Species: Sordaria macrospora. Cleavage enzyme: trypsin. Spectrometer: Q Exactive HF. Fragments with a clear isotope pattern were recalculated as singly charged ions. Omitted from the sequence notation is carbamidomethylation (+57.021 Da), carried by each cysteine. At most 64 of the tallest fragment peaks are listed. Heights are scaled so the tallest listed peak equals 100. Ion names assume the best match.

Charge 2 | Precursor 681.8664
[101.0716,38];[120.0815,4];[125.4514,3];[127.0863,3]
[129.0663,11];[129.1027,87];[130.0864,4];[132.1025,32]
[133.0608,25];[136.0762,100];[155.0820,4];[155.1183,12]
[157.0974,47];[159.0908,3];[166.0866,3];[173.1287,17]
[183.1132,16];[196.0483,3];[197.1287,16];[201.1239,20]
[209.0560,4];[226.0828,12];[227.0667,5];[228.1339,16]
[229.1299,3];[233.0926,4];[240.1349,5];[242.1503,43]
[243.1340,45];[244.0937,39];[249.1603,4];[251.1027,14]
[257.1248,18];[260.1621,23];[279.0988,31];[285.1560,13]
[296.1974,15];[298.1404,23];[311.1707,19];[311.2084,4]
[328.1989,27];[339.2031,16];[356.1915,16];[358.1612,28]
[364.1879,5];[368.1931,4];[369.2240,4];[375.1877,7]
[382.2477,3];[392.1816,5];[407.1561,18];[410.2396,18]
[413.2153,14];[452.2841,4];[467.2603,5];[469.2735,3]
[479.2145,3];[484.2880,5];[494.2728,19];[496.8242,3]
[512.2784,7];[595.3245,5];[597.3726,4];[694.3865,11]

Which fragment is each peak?
101.0716  immonium Q
129.0663  internal AG
129.1027  a2
132.1025  y1
136.0762  immonium Y
157.0974  b2
173.1287  internal LS-28
183.1132  internal LS-18
201.1239  internal LS
228.1339  b3
242.1503  y2-18
243.1340  y2-17
244.0937  internal DQ
251.1027  internal YD-28
257.1248  internal AGAG
260.1621  y2
279.0988  internal YD
285.1560  b4
328.1989  a5
356.1915  b5
358.1612  y3-17
364.1879  internal SIY
375.1877  y3
392.1816  internal IYD
407.1561  internal YDQ
413.2153  b6
479.2145  internal SIYD
484.2880  a7
494.2728  b7-18
512.2784  b7
694.3865  b9-18

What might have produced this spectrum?
GVAGAGVLSIYDQL [0.99]